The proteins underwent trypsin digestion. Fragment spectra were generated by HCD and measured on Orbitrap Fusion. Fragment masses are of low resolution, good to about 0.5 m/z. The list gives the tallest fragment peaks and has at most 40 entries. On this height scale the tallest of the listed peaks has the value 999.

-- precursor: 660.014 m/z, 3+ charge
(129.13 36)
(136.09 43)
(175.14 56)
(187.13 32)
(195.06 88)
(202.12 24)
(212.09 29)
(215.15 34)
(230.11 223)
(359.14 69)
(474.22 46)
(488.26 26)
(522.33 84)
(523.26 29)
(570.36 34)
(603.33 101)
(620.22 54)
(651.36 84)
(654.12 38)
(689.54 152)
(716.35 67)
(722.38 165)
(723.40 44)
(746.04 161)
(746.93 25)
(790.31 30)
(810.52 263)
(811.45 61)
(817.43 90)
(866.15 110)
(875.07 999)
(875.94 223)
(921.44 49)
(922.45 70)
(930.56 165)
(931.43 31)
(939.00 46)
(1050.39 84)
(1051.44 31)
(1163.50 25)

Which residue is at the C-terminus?
Arginine (R).

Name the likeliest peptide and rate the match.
{"TQEELGRIETVAEYLAR": 0.99}

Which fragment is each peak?
136.09 immonium Y, 175.14 y_1, 202.12 a_2, 212.09 b_2-H2O, 230.11 b_2, 488.26 b_4, 522.33 y_4, 523.26 y_4 iso1, 570.36 b_10-H2O^2, 651.36 y_5, 654.12 precursor-H2O^3, 689.54 y_12^2, 722.38 y_6, 723.40 y_6 iso1, 746.04 y_13^2, 810.52 b_14^2 or y_14^2, 866.15 y_15-H2O^2, 875.07 y_15^2, 922.45 y_8, 939.00 y_16^2

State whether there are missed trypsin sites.
1 (after R7).